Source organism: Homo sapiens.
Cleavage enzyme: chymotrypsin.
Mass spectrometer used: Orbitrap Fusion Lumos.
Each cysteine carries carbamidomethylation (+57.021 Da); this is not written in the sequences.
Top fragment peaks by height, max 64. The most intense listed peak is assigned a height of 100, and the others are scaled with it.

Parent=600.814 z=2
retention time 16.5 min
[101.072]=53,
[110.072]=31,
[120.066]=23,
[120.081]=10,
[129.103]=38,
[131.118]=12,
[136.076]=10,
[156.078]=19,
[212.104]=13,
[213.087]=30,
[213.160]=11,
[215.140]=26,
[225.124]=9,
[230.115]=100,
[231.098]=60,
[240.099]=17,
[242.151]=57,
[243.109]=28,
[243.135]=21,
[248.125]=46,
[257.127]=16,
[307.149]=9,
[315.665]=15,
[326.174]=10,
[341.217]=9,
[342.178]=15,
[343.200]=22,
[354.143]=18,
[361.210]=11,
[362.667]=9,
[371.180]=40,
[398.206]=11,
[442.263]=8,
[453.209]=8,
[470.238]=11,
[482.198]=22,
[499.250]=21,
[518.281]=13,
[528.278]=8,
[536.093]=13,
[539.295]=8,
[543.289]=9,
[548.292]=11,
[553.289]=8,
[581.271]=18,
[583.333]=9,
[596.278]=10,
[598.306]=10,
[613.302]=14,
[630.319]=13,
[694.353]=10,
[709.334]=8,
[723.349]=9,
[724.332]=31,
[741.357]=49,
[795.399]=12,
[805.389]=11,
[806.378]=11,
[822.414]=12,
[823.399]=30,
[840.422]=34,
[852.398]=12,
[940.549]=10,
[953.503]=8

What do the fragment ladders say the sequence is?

The precursor's neutral mass is 1199.613 Da, given m/z 600.814 and charge 2+.

Reading the y ions from the C-terminus, with water plus a proton (19.018) as the start:
y1 120.066: +101.048 = T
y2 248.125: +128.059 = Q
y3 361.210: +113.085 = L/I
How far from the last y ion to MH+? 839.41 = an open gap

Stepping through the b ions from the N-terminus, beginning from a proton (1.007):
b2 243.135: +242.128 = a gap that may be E + L/I, or K + N (this step gives no order)
b4 499.250: +256.115 = maybe Q + Q
b5 613.302: +114.052 = N
b6 741.357: +128.055 = Q
b7 840.422: +99.065 = V
b8 953.503: +113.081 = L/I
Final b -> MH+ less water: 229.11 = a gap that may be Q + T (this step gives no order)

Partial sequence: [242.128][256.115]NQVLQT. Each L may be isoleucine.

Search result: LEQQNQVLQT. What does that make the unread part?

242.128 Da is LE, whose residues add up to 242.127.
256.115 Da is QQ, whose residues add up to 256.117.
Calculated mass 1199.615 Da; observed 1199.613 Da.

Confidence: almost certain, 99%
Identified fragments:
- 101.072: immonium Q
- 120.066: y1
- 213.160: int VL
- 215.140: a2
- 225.124: b2-H2O
- 230.115: y2-H2O
- 231.098: y2-NH3
- 242.151: int LQ
- 243.109: int QN
- 243.135: b2
- 248.125: y2
- 257.127: int QQ
- 341.217: int QVL
- 342.178: int NQV
- 343.200: a3
- 361.210: y3
- 442.263: y4-H2O
- 470.238: int QNQV
- 499.250: b4
- 596.278: b5-NH3
- 613.302: b5
- 723.349: b6-H2O
- 724.332: b6-NH3
- 741.357: b6
- 822.414: b7-H2O
- 823.399: b7-NH3
- 840.422: b7
- 953.503: b8